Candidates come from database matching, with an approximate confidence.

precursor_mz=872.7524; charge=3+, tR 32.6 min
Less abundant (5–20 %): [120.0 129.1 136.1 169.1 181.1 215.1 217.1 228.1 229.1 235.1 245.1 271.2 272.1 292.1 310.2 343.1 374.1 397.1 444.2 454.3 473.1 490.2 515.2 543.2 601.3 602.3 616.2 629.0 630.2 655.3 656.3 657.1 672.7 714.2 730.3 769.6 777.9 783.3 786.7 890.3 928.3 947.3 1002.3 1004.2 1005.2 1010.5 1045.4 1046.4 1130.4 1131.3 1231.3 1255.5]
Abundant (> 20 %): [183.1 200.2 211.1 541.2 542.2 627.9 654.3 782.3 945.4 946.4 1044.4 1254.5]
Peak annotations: 272.1: y2 | 343.1: y3 | 444.2: y4 | 541.2: y5 | 271.2: y5^2 | 654.3: y6 | 782.3: y7 | 945.4: y8 | 473.1: y8^2 | 1044.4: y9 | 1254.5: y11 | 627.9: y11^2 | 228.1: b2 | 515.2: b5 | 630.2: b6 | 1004.2: b10 | 730.3: b15^2 | 786.7: b16^2 | 928.3: y8-17 | 1231.3: b13-18 | 616.2: b13-18^2 | 672.7: b14-18^2 | 777.9: b16-18^2 | 136.1: imm(Y) | 542.2: y5 iso1 | 655.3: y6 iso1 | 783.3: y7 iso1 | 946.4: y8 iso1 | 1005.2: b10 iso1 | 1045.4: y9 iso1 | 1255.5: y11 iso1
ID: NLDGDDSDDGSGTLPLVYQLPTAPR
Est. probability: 99%
Competing matches: none close
Modifications: none
Precursor mass error: +0.1 ppm
Backbone bonds with an ion: 14 of 24
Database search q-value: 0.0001
Protein's organism: Drosophila melanogaster
Measured neutral mass: 2615.235 Da

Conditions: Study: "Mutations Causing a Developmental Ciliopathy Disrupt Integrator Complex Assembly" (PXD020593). The study covers Drosophila melanogaster and Homo sapiens. Sample details: strain: S2. Digestion was done with trypsin. Instrument | Orbitrap Fusion. Fragment tolerance: 0.5 m/z.